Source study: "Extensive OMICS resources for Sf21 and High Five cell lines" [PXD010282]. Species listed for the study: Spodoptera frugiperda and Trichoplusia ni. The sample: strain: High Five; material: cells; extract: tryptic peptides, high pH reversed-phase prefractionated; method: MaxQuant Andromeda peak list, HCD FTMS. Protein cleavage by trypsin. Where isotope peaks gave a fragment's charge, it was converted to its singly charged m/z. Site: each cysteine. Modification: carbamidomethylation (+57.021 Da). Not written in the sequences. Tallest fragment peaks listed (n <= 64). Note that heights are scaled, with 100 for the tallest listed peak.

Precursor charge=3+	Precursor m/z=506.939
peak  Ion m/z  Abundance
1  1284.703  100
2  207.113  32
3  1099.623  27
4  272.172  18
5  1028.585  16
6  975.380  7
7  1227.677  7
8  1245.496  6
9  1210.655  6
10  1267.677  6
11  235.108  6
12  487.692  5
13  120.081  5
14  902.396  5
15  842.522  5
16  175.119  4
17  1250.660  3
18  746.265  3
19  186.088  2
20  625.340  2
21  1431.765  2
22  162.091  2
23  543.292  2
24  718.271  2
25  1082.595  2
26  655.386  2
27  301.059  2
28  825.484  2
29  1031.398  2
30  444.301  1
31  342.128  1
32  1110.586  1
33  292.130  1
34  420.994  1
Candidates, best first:
  SFGQAGEGLVELRR (0.99)
Formula: C65H107N21O21; Matched intensity: 78%; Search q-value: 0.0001; Residues whose order the peaks leave open: G6-E7, G8-E11, L12-R13
Assigned peaks: 120.081 imm F | 175.119 y_1+ | 186.088 internal-GQ | 207.113 a_2+ | 235.108 b_2+ | 292.130 b_3+ | 444.301 y_3+ | 655.386 y_5-NH3+ | 842.522 y_7+ | 1028.585 y_9+ | 1082.595 y_10-NH3+ | 1099.623 y_10+ | 1210.655 y_11-NH3+ | 1227.677 y_11+ | 1267.677 y_12-NH3+ | 1284.703 y_12+ | 1431.765 y_13+